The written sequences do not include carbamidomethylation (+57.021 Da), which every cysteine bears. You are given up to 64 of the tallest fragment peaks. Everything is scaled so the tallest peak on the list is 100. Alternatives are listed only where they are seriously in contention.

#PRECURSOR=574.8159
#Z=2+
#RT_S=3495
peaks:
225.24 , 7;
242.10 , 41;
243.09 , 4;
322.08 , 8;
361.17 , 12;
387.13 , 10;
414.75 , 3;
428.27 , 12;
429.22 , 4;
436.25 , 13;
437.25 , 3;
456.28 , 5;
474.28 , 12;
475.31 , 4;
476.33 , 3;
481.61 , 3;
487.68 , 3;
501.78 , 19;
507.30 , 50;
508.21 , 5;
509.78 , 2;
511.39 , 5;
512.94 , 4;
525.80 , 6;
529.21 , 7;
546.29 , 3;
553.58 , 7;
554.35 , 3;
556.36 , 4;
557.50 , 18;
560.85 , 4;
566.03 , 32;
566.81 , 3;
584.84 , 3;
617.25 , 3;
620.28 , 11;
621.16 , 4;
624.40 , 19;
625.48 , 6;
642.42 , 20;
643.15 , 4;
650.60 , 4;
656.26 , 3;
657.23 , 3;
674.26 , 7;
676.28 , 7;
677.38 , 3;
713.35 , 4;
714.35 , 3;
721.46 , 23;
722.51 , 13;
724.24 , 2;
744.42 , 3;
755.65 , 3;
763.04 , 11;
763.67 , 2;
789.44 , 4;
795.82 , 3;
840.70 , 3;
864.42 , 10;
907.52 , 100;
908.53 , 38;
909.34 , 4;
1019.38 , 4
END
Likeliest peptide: LQWTIANFR
Reliability: confident
PTMs: none | Molecular formula: C54H81N15O13 | Monoisotopic mass: 1147.6138 Da | From protein: Uncharacterized protein (H641_03515, U1FCF0) | Neutral mass: 1147.617 Da | Stretches of unproven order: L1-Q2, N7-R9
Peak identities:
225.24  b2-NH3
242.10  b2
361.17  y6(2+)
428.27  b3
429.22  b3 iso1
436.25  y3
437.25  y3 iso1
507.30  y4
508.21  y4 iso1
529.21  b4
566.03  precursor-H2O(2+)
620.28  y5
621.16  y5 iso1
624.40  b5-H2O
642.42  b5
713.35  b6
721.46  y6
722.51  y6 iso1
907.52  y7
908.53  y7 iso1

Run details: Sample organism: Cutibacterium granulosum DSM 20700. The digesting enzyme was trypsin. Acquired on Orbitrap Fusion Lumos with CID. Fragment m/z values are accurate only to about 0.5.